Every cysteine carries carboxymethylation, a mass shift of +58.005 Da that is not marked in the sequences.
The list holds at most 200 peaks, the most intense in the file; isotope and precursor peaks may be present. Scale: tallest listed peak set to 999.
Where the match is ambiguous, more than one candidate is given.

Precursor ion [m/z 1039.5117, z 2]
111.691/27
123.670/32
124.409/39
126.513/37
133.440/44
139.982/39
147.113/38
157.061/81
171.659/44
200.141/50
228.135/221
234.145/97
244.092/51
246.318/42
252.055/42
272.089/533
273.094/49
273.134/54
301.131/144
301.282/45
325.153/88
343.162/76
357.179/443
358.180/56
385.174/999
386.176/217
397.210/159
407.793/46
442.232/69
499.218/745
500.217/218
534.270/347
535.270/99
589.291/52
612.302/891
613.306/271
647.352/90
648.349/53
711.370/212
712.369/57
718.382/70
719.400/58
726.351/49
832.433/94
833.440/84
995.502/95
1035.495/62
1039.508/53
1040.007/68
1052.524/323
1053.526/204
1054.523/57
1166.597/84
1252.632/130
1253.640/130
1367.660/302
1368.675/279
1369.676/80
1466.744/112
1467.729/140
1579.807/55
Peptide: [Formyl]-GADLNLVDSLGYNALHYSK [high]
Modified residues: formylation on the N-terminus
Formula: C92H140N24O31
Precursor error: -1.3 ppm
Matched intensity: 89%
Source protein: Ankycorbin (RAI14, Q9P0K7)
Protein's organism: Homo sapiens
Precursor neutral mass: 2077.009 Da
Annotation:
147.113 → y1 +K
234.145 → y2 +S
397.210 → y3 +Y
534.270 → y4 +H
647.352 → y5 +L
718.382 → y6 +A
832.433 → y7 +N
995.502 → y8 +Y
1052.524 → y9 +G
1252.632 → y11 +SL
1367.660 → y12 +D
1466.744 → y13 +V
1579.807 → y14 +L
157.061 → b2 +[Formyl]-GA
272.089 → b3 +D
385.174 → b4 +L
499.218 → b5 +N
612.302 → b6 +L
711.370 → b7 +V
1035.495 → y9-NH3
244.092 → a3
357.179 → a4
200.141 → internal LN-CO
228.135 → internal LN
273.134 → internal HY-CO
301.131 → internal HY
343.162 → internal DLN
442.232 → internal NLVD
273.094 → b3 isotope
358.180 → a4 isotope
386.176 → b4 isotope
500.217 → b5 isotope
535.270 → y4 isotope
613.306 → b6 isotope
648.349 → y5 isotope
712.369 → b7 isotope
833.440 → y7 isotope
1053.526 → y9 isotope
1054.523 → y9 2nd isotope
1253.640 → y11 isotope
1368.675 → y12 isotope
1369.676 → y12 2nd isotope

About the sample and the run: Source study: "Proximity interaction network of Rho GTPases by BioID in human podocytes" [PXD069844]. Source organism: Homo sapiens. Sample details: material: immortalized podocytes, streptavidin pulldown; treatment: BioID bait Rac1; genotype: nucleotide-free mutant. Cleavage enzyme: trypsin. Instrument used: Orbitrap Fusion.